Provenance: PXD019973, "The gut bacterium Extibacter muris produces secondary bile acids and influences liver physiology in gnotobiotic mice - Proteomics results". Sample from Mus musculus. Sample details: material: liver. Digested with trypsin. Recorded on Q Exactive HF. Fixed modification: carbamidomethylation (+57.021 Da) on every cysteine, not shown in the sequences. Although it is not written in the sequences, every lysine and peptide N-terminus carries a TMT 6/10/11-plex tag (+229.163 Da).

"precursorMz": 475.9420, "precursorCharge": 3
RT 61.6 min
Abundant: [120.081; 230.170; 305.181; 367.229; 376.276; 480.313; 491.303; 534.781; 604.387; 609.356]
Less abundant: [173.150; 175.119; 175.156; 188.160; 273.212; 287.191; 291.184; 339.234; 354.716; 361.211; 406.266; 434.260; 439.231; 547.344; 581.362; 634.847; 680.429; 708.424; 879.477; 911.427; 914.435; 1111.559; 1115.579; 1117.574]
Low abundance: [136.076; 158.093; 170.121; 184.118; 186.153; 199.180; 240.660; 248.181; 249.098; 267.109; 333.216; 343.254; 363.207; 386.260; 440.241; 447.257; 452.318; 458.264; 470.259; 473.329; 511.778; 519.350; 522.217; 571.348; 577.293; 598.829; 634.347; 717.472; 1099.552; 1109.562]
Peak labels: 376.276 = y(1) | 491.303 = y(2) | 604.387 = y(3) | 879.477 = y(5) | 440.241 = y(5)²⁺ | 434.260 = b(2) | 547.344 = b(3) | 406.266 = a(2) | 519.350 = a(3) | 120.081 = imm(F) | 230.170 = whole tag
Possible sequences: {"FGLM(+15.99)QLDK": "high"}
PTMs: oxidation on M4
Formula: C59[13C]8H110N12[15N]2O17S
Backbone bonds with an ion: 5 of 7
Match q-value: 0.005
Protein match: Lysozyme g-like protein 2 (Lyg2, Q3V1I0)
Protein positions: 124-131
Order not shown by the fragments: F1-G2, M4-Q5